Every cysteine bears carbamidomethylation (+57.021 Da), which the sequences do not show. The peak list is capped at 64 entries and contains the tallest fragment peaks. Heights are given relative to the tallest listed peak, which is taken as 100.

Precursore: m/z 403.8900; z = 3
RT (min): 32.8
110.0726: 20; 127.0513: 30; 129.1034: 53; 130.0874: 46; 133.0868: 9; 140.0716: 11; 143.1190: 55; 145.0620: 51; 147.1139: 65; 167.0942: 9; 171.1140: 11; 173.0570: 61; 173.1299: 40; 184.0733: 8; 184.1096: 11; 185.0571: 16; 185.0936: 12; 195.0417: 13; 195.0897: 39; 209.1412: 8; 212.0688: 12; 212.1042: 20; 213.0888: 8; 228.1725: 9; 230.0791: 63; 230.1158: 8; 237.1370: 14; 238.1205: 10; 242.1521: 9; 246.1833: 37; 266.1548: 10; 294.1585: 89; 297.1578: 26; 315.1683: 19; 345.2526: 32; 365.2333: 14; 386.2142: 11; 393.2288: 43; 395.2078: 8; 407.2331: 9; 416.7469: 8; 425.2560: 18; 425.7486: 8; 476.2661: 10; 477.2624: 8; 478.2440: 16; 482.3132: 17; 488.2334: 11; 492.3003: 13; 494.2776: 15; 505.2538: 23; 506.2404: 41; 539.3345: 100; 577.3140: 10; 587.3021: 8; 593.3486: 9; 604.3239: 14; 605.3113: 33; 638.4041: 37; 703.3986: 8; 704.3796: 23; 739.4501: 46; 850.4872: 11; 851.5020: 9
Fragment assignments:
147.1139: y1 +K
246.1833: y2 +V
345.2526: y3 +V
173.1299: y3(2+)
482.3132: y4 +H
539.3345: y5 +G
638.4041: y6 +V
739.4501: y7 +T
173.0570: b2 +DG
230.0791: b3 +G
129.1034: y1-18
130.0874: y1-17
228.1725: y2-18
850.4872: y8-17
425.2560: y8-18(2+)
425.7486: y8-17(2+)
212.0688: b3-18
145.0620: a2
143.1190: int GI-28
167.0942: int GH-28
171.1140: int GI
195.0897: int GH
209.1412: int HV-28
212.1042: int QT-18
230.1158: int QT
237.1370: int HV
242.1521: int IQ
294.1585: int VGH
393.2288: int VGHV
395.2078: int TVGH
110.0726: Imm-H
Best match: DGGIQTVGHVVK
Chance of being right: 0.90
Modified residues: none; Elemental formula: C52H88N16O17; Intensity explained: 69%; Cleavages seen: 9 of 11; From protein: Inosine-5'-monophosphate dehydrogenase 1 (IMPDH1, P20839); Neutral mass: 1208.648 Da; Order not shown by the fragments: D1-G2, I4-Q5

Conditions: Species sampled: Homo sapiens. The peptide ions were fragmented by HCD.